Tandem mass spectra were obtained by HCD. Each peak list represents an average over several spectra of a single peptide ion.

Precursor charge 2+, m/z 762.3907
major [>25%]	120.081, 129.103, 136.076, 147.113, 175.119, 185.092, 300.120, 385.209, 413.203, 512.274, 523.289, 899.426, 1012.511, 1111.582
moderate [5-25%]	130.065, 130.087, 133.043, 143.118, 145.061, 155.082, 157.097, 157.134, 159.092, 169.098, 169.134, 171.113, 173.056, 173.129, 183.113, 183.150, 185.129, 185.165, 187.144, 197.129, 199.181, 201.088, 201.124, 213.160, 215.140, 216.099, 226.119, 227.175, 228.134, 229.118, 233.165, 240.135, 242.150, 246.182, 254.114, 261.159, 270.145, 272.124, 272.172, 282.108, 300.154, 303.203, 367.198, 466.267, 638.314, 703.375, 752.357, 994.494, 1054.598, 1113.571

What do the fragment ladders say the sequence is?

Precursor at m/z 762.3907 and 2+, hence neutral mass 1522.767 Da.

y ladder, read from the C-terminal end, beginning with water plus a proton (19.018):
y1 147.113: +128.095 = K
y2 246.182: +99.069 = V
y3 303.203: +57.021 = G
y4 466.267: +163.064 = Y
y5 523.289: +57.022 = G
y6 638.314: +115.025 = D
y7 752.357: +114.043 = N
y8 899.426: +147.069 = F
y9 1012.511: +113.085 = L/I
y10 1111.582: +99.071 = V
From the last y ion up to MH+: 412.19 = unidentified residues

Reading from the N-terminal end, the b series starts at a proton (1.007):
b2 185.092: +184.085 = a gap that could be P + S
b3 300.120: +115.028 = D
b4 413.203: +113.083 = L/I
b5 512.274: +99.071 = V

So far the sequence reads (184.085 Da)DLVLFNDGYGVK, with masses in place of the unread parts. Read L as L or I.

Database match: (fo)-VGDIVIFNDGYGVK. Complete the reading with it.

184.085: (fo)-VG, 184.085 by calculation
Calculated mass 1522.767 Da; observed 1522.767 Da.

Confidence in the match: very strong, 99%
Ions assigned: 147.113 y_1 | 246.182 y_2 | 303.203 y_3 | 466.267 y_4 | 523.289 y_5 | 638.314 y_6 | 752.357 y_7 | 899.426 y_8 | 1012.511 y_9 | 1111.582 y_10 | 185.092 b_2 | 300.120 b_3 | 413.203 b_4 | 512.274 b_5 | 129.103 y_1-18 | 130.087 y_1-17 | 994.494 y_9-18 | 282.108 b_3-18 | 157.097 a_2 | 272.124 a_3 | 385.209 a_4 | 145.061 int(GD-28) | 173.056 int(GD) | 185.165 int(IV-28) | 201.124 int(DI-28) | 213.160 int(IV) | 229.118 int(DI) | 233.165 int(IF-28) | 261.159 int(IF) | 120.081 immonium F | 136.076 immonium Y